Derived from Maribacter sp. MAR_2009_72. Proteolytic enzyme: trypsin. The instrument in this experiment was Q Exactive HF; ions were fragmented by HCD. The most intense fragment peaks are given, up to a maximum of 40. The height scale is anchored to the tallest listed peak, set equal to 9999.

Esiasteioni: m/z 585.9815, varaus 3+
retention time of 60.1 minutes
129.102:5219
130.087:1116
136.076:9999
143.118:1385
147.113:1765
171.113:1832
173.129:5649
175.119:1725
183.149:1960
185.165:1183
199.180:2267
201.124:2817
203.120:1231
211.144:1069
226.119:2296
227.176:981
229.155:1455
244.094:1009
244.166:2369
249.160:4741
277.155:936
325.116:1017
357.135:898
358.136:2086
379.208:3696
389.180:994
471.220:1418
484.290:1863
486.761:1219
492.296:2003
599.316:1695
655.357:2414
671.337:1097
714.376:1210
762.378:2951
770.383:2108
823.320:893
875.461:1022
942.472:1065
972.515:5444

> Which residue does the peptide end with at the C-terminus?
Lysine, i.e. K.

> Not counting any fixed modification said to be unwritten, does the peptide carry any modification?
Affirmative: deamidation on N11.

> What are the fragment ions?
147.11 → y1
484.29 → y4
599.32 → y5
762.38 → y6
875.46 → y7
972.52 → y8
486.76 → y8^2
201.12 → b2
671.34 → b6
129.10 → y1-H2O
130.09 → y1-NH3
655.36 → y11-NH3^2
173.13 → a2
183.15 → internal-LP-CO
199.18 → internal-LL-CO
211.14 → internal-LP
227.18 → internal-LL
244.09 → internal-DQ
249.16 → internal-LY-CO
277.16 → internal-LY
358.14 → internal-NDQ
471.22 → internal-LNDQ
136.08 → imm(Y)

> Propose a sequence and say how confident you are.
SLNDQLLPLYN(deam)SHLK (99%)

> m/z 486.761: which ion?
The ion observed at m/z 486.761 is y8^2. It represents the last 8 residues (PLYNSHLK), charge 2+.